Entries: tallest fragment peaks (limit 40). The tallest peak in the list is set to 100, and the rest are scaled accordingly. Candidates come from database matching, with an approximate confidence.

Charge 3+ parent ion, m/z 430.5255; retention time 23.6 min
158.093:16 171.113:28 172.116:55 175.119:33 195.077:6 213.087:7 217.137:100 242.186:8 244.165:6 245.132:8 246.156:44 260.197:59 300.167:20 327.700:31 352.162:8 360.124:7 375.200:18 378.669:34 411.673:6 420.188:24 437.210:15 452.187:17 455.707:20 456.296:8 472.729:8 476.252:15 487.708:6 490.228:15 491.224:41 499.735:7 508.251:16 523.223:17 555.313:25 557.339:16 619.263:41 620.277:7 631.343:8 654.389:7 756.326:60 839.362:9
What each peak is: {"y1 +R": 175.119, "y2 +A": 246.156, "y3 +E": 375.200, "y4 +D": 490.228, "y5 +E": 619.263, "y6 +H": 756.326, "y6 2+": 378.669, "y7 2+ +M(+15.99)": 452.187, "y8 2+ +A": 487.708, "y9 2+ +A": 523.223, "b2 +MI": 245.132, "y1-NH3": 158.093, "y7-CH4SO": 839.362, "y7-CH4SO 2+": 420.188, "y8-CH4SO 2+": 455.707, "y9-CH4SO 2+": 491.224, "a2": 217.137}
Suggested sequence: MIAAM(+15.99)HEDEAR (prob. 0.99)
Modified residues: oxidation on M5; Elemental formula: C51H84N16O19S2; Mass error: +0.5 ppm; Intensity explained: 57%; Organism: Pseudomonas aeruginosa; Residues the ladder does not order: M1-I2

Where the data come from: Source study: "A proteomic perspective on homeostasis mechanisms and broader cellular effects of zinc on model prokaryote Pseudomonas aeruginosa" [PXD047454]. The sample material stems from Pseudomonas aeruginosa PAO1. Digestion was done with trypsin. Recorded on Q Exactive.